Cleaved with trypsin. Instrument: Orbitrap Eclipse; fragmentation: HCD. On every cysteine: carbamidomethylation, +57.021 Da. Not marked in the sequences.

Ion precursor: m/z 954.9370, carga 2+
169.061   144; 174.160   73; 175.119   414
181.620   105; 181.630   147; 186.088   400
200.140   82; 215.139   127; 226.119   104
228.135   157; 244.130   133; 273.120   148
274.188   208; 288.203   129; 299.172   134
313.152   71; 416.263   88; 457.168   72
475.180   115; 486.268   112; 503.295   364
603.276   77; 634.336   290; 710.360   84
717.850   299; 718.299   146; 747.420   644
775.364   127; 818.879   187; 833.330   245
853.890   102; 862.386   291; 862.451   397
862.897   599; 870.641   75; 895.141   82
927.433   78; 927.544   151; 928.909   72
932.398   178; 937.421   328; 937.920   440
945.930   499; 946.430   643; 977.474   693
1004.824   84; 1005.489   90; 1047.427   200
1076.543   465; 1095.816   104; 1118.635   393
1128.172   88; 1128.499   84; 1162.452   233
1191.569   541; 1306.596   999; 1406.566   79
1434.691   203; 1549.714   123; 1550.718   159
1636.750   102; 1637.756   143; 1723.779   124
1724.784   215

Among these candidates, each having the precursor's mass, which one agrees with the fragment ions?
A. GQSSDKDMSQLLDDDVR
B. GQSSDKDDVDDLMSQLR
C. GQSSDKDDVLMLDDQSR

Candidate B: GQSSDKDDVDDLMSQLR. Matching the b and y ions to the spectrum gives 17 for A, 28 for B and 20 for C.

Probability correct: 0.99
Marked peaks:
mz,ion
169.06,b(2)-NH3
175.12,y(1)
186.09,b(2)
244.13,DK internal
273.12,b(3)
288.20,y(2)
416.26,y(3)
457.17,b(5)-H2O
475.18,b(5)
486.27,y(4)-NH3
503.30,y(4)
603.28,b(6)
634.34,y(5)
717.85,y(12)++
718.30,b(7)
747.42,y(6)
775.36,y(13)++
818.88,y(14)++
833.33,b(8)
853.89,y(15)-NH3++
862.45,y(7)
932.40,b(9)
945.93,parent-H2O++
946.43,parent-NH3++
977.47,y(8)
1047.43,b(10)
1076.54,y(9)
1162.45,b(11)
1191.57,y(10)
1306.60,y(11)
1406.57,b(13)
1434.69,y(12)
1549.71,y(13)
1550.72,y(13) M+1
1636.75,y(14)
1637.76,y(14) M+1
1723.78,y(15)
1724.78,y(15) M+1